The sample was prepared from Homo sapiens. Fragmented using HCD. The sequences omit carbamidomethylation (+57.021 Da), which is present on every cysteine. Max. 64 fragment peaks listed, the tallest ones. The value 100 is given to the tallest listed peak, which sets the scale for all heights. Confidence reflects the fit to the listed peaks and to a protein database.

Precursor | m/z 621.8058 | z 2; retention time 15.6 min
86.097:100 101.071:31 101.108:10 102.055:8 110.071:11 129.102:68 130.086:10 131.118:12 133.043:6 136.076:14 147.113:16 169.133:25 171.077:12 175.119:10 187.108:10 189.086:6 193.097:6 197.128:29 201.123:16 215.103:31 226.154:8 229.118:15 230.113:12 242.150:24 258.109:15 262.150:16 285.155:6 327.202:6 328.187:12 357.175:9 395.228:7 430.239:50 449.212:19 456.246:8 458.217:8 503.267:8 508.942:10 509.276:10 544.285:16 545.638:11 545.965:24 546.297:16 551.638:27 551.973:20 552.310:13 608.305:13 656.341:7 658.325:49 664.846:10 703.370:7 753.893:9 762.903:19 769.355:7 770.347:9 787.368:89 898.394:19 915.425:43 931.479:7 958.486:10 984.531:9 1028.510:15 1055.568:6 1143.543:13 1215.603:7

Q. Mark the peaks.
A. 86.097 immonium L/I, 101.071 immonium Q, 102.055 immonium E, 175.119 y1+, 187.108 a2+, 201.123 internal DL-CO, 215.103 b2+, 229.118 internal DL, 230.113 internal QE-CO, 242.150 internal LQ, 258.109 internal QE, 262.150 y2+, 328.187 b3+, 357.175 internal DLQ, 430.239 y4+, 449.212 y8-H2O++, 456.246 b4+, 458.217 y8++, 544.285 y5+, 658.325 y6+, 769.355 y7-H2O+, 770.347 y7-NH3+, 787.368 y7+, 898.394 y8-NH3+, 915.425 y8+, 1028.510 y9+, 1143.543 y10+

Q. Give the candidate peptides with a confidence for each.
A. VDLQENNPASR 0.99

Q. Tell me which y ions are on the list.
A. y1, y2, y4, y5, y6, y7, y8, y9 and y10.

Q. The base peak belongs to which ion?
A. Peak at m/z 86.097, assigned immonium L/I: the immonium ion of leucine or isoleucine.

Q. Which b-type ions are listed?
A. b2, b3 and b4.